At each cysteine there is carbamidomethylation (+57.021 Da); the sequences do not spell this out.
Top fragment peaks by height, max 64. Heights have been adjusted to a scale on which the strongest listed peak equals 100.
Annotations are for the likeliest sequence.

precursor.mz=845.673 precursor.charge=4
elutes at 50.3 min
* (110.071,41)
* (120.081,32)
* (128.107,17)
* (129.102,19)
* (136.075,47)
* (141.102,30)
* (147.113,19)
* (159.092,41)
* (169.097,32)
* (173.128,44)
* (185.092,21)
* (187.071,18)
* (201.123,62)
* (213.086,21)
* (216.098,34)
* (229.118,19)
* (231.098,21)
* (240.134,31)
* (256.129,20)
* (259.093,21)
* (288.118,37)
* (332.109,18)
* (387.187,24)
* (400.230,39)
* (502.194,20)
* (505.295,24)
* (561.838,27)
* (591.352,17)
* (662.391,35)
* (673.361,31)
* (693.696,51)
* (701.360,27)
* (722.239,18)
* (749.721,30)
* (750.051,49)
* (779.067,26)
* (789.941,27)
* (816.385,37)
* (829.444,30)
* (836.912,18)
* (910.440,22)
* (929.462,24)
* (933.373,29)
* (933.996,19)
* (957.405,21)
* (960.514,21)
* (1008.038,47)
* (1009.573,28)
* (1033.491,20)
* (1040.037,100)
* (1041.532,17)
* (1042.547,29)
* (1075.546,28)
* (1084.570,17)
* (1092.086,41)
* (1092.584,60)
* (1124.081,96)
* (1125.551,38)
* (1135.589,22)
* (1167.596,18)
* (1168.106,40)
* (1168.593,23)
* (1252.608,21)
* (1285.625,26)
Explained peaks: 147.113 is y1, 591.352 is y5, 662.391 is y6, 400.230 is y7^2, 505.295 is y9^2, 561.838 is y10^2, 933.996 is y16^2, 1040.037 is y18^2, 693.696 is y18^3, 1075.546 is y19^2, 1124.081 is y20^2, 749.721 is y20^3, 1167.596 is y21^2, 201.123 is b2, 387.187 is b4, 933.373 is b9, 129.102 is y1-18, 1008.038 is y18-64^2, 1092.086 is y20-64^2, 240.134 is b3-18, 173.128 is a2, 141.102 is internal-PA-28, 169.097 is internal-PA, 185.092 is internal-SP, 187.071 is internal-GE, 213.086 is internal-PD, 216.098 is internal-TN, 229.118 is internal-DL, 231.098 is internal-ET, 256.129 is internal-SPA, 288.118 is internal-TGE, 332.109 is internal-TDD, 502.194 is internal-PDAW(+31.99), 673.361 is internal-PDIPLH, 110.071 is immonium H, 159.092 is immonium W, 750.051 is y20^3 isotope, 1092.584 is y20-64^2 isotope, 1168.106 is y21^2 isotope
Best hit: VTGETNTDDLSPAPDAW(+31.99)SRPDIPLHALAM(+15.99)LK
Certainty: 35%
Next best: something else (prob. 65%)

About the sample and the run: Protein digestion was performed with trypsin. These are HCD spectra acquired on Q Exactive.